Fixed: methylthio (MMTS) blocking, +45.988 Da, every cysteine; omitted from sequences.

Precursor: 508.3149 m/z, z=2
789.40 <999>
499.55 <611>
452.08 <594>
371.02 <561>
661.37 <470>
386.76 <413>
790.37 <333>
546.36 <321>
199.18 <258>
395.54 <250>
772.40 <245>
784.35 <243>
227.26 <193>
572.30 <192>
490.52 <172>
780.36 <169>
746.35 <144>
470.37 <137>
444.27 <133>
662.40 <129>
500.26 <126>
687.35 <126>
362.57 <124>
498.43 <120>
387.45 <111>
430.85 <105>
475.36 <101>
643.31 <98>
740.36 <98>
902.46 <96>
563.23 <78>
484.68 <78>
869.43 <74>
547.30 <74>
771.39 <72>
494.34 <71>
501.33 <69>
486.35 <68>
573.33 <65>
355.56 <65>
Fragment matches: y4 at 475.36, y5 at 546.36, y6 at 661.37, y7 at 789.40, y7²⁺ at 395.54, y8 at 902.46, y8²⁺ at 452.08, b2 at 227.26, b4 at 470.37, b8 at 869.43, y7-H2O at 771.39, y7-NH3 at 772.40, a2 at 199.18, precursor-H2O²⁺ at 499.55, y5 13C at 547.30, y6 13C at 662.40, y7 13C at 790.37
Best match: ILQDAISKK
Probability correct: 0.90
Modified residues: none; Elemental formula: C45H82N12O14; Calculated mass: 1014.6073 Da; Explained intensity: 59%; Cleavages seen: 6 of 8; Source protein: Transaldolase (BEMITA_LOCUS5308, A0A7S5HG88); Residues: 325-333; Stretches of unproven order: I6-K8

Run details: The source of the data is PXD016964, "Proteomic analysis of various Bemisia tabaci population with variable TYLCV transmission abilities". In terms of species, the sample is from Bemisia tabaci. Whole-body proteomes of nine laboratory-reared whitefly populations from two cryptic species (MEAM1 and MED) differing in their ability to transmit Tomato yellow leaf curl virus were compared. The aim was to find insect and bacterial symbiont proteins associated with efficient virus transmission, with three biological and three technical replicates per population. The sample: material: whole adult insects; medium: cotton seedlings. Digest: trypsin. For these measurements the instrument was LTQ Orbitrap Velos. MS2 resolution: low (0.5 m/z tolerance).